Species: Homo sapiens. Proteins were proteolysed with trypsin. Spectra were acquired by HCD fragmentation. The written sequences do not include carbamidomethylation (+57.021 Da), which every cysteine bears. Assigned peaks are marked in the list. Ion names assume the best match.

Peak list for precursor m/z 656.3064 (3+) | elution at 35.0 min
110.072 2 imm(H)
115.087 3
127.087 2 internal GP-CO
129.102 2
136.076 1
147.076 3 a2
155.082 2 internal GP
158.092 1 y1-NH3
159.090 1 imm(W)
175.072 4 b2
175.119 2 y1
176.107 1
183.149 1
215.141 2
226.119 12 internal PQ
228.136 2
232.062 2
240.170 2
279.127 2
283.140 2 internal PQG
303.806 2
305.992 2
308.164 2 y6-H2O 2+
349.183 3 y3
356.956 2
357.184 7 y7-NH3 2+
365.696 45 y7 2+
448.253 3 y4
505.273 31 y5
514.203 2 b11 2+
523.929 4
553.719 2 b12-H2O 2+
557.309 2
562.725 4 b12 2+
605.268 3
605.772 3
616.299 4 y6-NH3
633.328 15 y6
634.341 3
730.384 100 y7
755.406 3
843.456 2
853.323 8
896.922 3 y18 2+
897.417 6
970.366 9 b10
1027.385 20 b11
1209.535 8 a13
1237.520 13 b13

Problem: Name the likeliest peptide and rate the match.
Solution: SSGGGDHWGEGPLPQGVSSR
ID confidence: 0.99
Could also be: none close

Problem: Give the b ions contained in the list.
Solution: b2, b10, b11, b12 and b13.

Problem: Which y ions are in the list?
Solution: y1, y3, y4, y5, y6, y7 and y18.